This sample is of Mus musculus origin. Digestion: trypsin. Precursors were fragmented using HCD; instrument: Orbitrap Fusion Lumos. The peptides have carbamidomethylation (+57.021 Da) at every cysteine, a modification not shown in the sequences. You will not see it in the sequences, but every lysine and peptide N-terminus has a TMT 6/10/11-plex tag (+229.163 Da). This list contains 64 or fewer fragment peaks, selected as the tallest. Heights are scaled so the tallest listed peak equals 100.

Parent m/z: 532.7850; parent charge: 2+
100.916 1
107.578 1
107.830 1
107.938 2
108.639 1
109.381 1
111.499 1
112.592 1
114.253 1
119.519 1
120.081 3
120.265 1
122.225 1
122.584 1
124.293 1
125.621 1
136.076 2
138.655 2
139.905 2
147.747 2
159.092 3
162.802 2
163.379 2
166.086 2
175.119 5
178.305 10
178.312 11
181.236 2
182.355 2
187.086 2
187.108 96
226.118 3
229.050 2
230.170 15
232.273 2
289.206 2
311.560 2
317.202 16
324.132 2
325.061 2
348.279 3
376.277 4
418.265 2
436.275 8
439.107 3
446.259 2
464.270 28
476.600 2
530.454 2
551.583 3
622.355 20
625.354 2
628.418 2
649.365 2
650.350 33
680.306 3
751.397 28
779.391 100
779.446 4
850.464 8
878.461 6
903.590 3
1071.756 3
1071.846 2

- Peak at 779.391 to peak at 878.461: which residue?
  The spacing comes out at 99.070. That corresponds to valine (V), residue mass 99.068.

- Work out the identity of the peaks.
  120.081: Imm-F; 159.092: Imm-W; 187.108: y2; 230.170: whole tag; 289.206: a1; 317.202: b1; 436.275: a2; 446.259: b2-H2O; 464.270: b2; 622.355: a3; 650.350: b3; 751.397: a4; 779.391: b4; 850.464: a5; 878.461: b5

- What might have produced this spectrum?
    SFWEVPA, 90%

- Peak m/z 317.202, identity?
  m/z 317.202 is due to b1, that is, the first residue (S), charge 1+.